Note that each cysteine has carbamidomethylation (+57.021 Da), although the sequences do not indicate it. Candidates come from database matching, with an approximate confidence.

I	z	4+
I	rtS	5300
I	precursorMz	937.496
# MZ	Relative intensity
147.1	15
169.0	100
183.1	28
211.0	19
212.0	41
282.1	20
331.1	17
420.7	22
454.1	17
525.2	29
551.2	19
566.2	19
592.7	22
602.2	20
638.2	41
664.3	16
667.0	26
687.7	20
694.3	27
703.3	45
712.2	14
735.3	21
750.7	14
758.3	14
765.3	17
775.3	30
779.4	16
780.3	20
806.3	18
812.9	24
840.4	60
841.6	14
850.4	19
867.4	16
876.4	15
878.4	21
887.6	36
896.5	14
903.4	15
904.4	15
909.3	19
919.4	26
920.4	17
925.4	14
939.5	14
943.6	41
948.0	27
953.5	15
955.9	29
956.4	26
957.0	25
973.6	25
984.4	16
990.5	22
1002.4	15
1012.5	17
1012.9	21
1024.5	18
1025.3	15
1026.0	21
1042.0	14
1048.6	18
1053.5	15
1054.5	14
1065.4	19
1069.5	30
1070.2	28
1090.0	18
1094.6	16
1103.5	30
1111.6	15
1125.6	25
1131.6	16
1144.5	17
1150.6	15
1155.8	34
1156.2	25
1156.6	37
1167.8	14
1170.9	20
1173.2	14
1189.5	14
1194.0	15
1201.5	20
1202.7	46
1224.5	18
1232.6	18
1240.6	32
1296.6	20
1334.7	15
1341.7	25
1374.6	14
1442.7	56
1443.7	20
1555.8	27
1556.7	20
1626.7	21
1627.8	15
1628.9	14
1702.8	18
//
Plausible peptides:
1) APLPNLEALHQVEIELSEHALTTDTAIHTDNLLK (confidence 99%)
Molecular formula: C165H268N44O55
Monoisotopic mass: 3745.9527 Da
Matched intensity: 33%
Bond coverage: 19 of 33
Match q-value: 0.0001
Neutral mass: 3745.955 Da
Peaks accounted for: 169.0 b2 | 840.4 y7 | 1442.7 y13 | 703.3 y6 | 943.6 y25+++ | 1155.8 y31+++ | 1240.6 y11 | 1555.8 y14 | 919.4 b9 | 1125.6 y10 | 1341.7 y12 | 990.5 y18++ | 420.7 y7++ | 735.3 b7 | 1626.7 y15 | 602.2 y5 | 282.1 b3 | 1443.7 y13 13C | 1556.7 y14 13C | 1232.6 y22++ | 1024.5 y9 | 920.4 b9 13C | 1111.6 y20++ | 1025.3 y9 13C | 953.5 y8 | 147.1 y1

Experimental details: The digesting enzyme was trypsin. Peptide fragmentation: HCD. Fragment masses are of low resolution, good to about 0.5 m/z.